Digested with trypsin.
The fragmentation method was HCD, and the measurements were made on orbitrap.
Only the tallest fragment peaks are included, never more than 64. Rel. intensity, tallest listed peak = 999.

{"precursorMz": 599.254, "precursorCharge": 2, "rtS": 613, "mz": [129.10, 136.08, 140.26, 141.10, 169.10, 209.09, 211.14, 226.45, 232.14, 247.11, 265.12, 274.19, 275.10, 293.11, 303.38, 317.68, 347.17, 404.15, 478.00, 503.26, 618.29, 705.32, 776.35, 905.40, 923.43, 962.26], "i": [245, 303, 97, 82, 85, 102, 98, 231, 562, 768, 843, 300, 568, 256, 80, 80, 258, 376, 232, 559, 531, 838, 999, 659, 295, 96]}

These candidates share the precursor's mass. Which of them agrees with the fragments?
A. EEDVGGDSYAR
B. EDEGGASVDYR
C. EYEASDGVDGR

Select C (EYEASDGVDGR). Per candidate, the matched b and y ions number 0 for A, 0 for B and 8 for C.

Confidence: 99%
Peaks accounted for: imm(Y) 136.08 | y(2) 232.14 | a(2) 265.12 | b(2)-H2O 275.10 | b(2) 293.11 | y(3) 347.17 | b(3)-H2O 404.15 | y(5) 503.26 | y(6) 618.29 | y(7) 705.32 | y(8) 776.35 | y(9) 905.40